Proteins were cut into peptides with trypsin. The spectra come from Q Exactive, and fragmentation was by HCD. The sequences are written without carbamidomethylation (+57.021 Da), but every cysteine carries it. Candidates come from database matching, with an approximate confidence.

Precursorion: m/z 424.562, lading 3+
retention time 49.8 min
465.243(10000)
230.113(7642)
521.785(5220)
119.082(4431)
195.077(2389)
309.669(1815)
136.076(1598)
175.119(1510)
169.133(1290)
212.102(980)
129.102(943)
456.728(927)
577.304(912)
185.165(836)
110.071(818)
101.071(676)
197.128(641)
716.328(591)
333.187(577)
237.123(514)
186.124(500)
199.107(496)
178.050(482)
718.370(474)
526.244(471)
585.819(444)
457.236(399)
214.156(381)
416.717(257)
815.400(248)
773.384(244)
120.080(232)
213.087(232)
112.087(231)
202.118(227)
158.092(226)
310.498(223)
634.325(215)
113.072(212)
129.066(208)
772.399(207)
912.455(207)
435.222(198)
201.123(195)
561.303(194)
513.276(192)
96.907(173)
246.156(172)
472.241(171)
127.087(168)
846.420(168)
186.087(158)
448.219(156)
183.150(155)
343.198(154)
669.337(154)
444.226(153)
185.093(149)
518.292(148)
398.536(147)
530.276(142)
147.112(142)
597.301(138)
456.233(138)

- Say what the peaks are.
  Q immonium 101.071, R-NH3 immonium 112.087, y1-NH3 158.092, int(PV-CO) 169.133, y1 175.119, int(PV) 197.128, a2 202.118, b2-H2O 212.102, b2-NH3 213.087, b2 230.113, y5(2+) 309.669, y8(3+) 310.498, y3 333.187, b3 343.198, y7(2+) 416.717, y8-H2O(2+) 456.233, y8-NH3(2+) 456.728, y8(2+) 465.243, y9-NH3(2+) 513.276, y9(2+) 521.785, y10-NH3(2+) 577.304, y10(2+) 585.819, int(PVDRE) 597.301, y6-NH3 716.328, y7-NH3 815.400, y8-NH3 912.455

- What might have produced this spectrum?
  #1 TQIPVDRETGR, probability 99%